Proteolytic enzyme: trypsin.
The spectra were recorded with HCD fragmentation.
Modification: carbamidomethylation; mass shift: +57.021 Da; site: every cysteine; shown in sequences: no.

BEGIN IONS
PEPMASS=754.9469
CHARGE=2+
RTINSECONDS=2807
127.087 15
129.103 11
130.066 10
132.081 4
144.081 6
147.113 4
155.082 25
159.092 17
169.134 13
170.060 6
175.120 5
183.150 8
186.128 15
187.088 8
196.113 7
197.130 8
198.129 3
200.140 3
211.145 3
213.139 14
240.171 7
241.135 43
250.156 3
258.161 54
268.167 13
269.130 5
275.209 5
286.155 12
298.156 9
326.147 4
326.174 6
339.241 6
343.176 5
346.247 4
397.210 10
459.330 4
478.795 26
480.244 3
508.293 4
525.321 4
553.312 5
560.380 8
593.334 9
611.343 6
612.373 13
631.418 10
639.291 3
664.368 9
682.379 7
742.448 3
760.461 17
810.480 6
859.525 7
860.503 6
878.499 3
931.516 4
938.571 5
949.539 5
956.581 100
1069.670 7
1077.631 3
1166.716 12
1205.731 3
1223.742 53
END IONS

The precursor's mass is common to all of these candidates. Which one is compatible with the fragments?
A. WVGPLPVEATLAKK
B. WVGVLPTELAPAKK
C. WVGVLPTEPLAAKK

Choice A, WVGPLPVEATLAKK. The b and y ion matches total 17 for A, 8 for B and 8 for C.

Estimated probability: 99%
Assigned peaks: 127.087 int(GP-CO), 129.103 y1-H2O, 147.113 y1, 155.082 int(GP), 159.092 immonium W, 169.134 int(PV-CO), 183.150 int(PL-CO), 197.130 int(PV), 200.140 int(AK), 211.145 int(PL), 258.161 a2, 268.167 int(GPL), 275.209 y2, 286.155 b2, 326.174 int(PVE), 343.176 b3, 346.247 y3, 397.210 int(PVEA), 459.330 y4, 478.795 y9++, 525.321 a5, 553.312 b5, 560.380 y5, 611.343 int(PVEATL), 612.373 y12++, 631.418 y6, 742.448 y7-H2O, 760.461 y7, 859.525 y8, 931.516 b9-H2O, 938.571 y9-H2O, 956.581 y9, 1069.670 y10, 1166.716 y11, 1205.731 y12-H2O, 1223.742 y12